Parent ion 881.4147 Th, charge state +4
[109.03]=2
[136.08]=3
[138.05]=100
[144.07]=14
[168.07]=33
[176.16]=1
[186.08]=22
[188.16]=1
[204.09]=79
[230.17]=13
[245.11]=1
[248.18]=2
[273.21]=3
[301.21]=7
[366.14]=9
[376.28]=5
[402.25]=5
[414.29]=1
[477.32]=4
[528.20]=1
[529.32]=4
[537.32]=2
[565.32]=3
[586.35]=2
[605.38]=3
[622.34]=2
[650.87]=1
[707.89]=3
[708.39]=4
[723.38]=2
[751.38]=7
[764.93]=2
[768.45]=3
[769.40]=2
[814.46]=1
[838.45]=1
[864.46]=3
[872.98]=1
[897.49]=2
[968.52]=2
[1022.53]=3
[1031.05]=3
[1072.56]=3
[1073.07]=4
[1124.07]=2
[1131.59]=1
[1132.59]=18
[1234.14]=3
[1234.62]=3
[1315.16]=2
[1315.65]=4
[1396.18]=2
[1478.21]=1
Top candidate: [+229.1629]-ALDN[+1460.5288]SSLYAEYQTK[+229.1629] as its M+1 isotope
Confidence: high
PTMs: a TMT 6/10/11-plex tag on the N-terminus, an N-glycan of composition HexNAc4Hex4 on N4 and a TMT 6/10/11-plex tag on K14
Calculated monoisotopic mass: 3520.6120 Da
Matched intensity: 84%
Backbone bonds with an ion: 10 of 13
Measured neutral mass: 3521.630 Da (M+1 peak)
What each peak is:
mz,ion
138.05,HexNAc fragment
204.09,HexNAc
168.07,HexNAc-2H2O
186.08,HexNAc-H2O
1132.59,Y1^2
144.07,HexNAc fragment
230.17,cleaved tag
366.14,HexHexNAc
301.21,b1
376.28,y1
529.32,b3
477.32,y2
1315.65,Y3^2 13C
136.08,Imm-Y
768.45,y4
605.38,y3
1031.05,Y0^2
1234.14,Y2^2
273.21,a1
1396.18,Y4^2
897.49,y5
1315.16,Y3^2
968.52,y6
1131.59,y7
414.29,b2

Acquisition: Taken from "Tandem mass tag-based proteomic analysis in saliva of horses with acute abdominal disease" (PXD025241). The specimen is from Equus caballus. Sample details: material: saliva; mixed conditions: acute abdominal disease and healthy horses with pooled internal standard. Proteins were proteolysed with trypsin. Data were collected on Q Exactive Plus.